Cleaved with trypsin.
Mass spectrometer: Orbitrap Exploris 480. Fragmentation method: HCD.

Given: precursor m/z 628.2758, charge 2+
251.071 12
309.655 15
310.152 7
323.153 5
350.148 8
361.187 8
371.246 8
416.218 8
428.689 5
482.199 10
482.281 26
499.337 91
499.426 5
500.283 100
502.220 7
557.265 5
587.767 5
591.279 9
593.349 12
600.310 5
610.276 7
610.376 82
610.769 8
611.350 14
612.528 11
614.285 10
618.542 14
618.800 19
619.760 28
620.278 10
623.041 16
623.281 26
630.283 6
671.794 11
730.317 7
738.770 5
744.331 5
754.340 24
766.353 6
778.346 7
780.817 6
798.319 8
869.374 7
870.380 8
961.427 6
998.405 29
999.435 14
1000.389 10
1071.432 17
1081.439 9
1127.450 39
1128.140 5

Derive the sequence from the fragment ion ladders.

The precursor is at m/z 628.2758, its charge is 2+, and its neutral mass is 1254.537 Da.

For the y series, read from the C-terminus and start from water plus a proton (19.018):
y? 361.187: +342.169 = a gap, perhaps R + W
y? 591.279: +230.092 = a gap, perhaps E + T, or M + V
y? 754.340: +163.061 = Y
y? 869.374: +115.034 = D
y? 998.405: +129.031 = E
y? 1127.450: +129.045 = E
From the final y ion to the full peptide (MH+): 128.09 = K

Here is the b series, read from the N-terminus and starting from a proton (1.007):
b? 502.220: +501.213 = a gap, not read here
b? 1081.439: +579.219 = a gap, not read here
Going from the last b ion to the whole peptide (MH+ minus water): 156.09 = R

Given the precursor mass, the b ion at 1081.439 and the y ion at 361.187 break bonds that are 186.07 apart: a gap, perhaps W, or A + D, or E + G

Combined: KEEDY[230.092 Da][186.07 Da]R. These steps give only the mass of each gap.

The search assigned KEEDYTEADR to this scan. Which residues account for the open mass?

230.092 Da is TE, whose residues add up to 230.090.
186.07 Da is AD, whose residues add up to 186.064.
Peptide mass: 1254.536 Da (calculated).

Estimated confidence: 99%
Ions assigned: y3 at 361.19, y5 at 591.28, y6 at 754.34, y7 at 869.37, y8 at 998.41, y9 at 1127.45, b4 at 502.22, b9 at 1081.44, parent-NH3++ at 619.76